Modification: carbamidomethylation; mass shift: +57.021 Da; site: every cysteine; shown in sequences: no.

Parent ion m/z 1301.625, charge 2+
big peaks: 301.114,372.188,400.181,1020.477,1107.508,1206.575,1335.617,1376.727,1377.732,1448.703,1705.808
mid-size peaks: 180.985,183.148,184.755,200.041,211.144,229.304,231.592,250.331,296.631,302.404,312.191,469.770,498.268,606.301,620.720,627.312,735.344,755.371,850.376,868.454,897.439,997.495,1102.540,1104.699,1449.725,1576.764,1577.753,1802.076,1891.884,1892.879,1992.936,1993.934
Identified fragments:
| m/z | ion |
|---|---|
| 606.301 | y6 |
| 735.344 | y7 +E |
| 850.376 | y8 +D |
| 1020.477 | y10 +GL |
| 1107.508 | y11 +S |
| 1206.575 | y12 +V |
| 1335.617 | y13 +E |
| 1448.703 | y14 +I |
| 1576.764 | y15 +Q |
| 1705.808 | y16 +E |
| 1891.884 | y17 +W |
| 1992.936 | y18 +T |
| 301.114 | b3 +ADN |
| 400.181 | b4 +V |
| 897.439 | b8 |
| 372.188 | a4 |
| 183.148 | internal PI-CO |
| 211.144 | internal PI |
| 312.191 | internal PIT |
| 498.268 | internal PITW |
| 627.312 | internal PITWE |
| 755.371 | internal PITWEQ |
| 1577.753 | y15 iso1 |
| 1892.879 | y17 iso1 |
| 1993.934 | y18 iso1 |
Peptide call: ADNVPITWEQIEVSGLDEGMTAAR (almost certain)
Mods: none
Explained intensity: 70%
Bonds covered: 14 of 23
Order taken from the database: A1-N3, P5-I6, G15-L16, G19-R24

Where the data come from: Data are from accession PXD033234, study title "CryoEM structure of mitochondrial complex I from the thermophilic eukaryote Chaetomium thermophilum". The biological material was derived from Thermochaetoides thermophila. The sample: material: purified mitochondrial complex I. The protein sample was treated with trypsin for digestion. Instrument and fragmentation method: Orbitrap Fusion Lumos, HCD.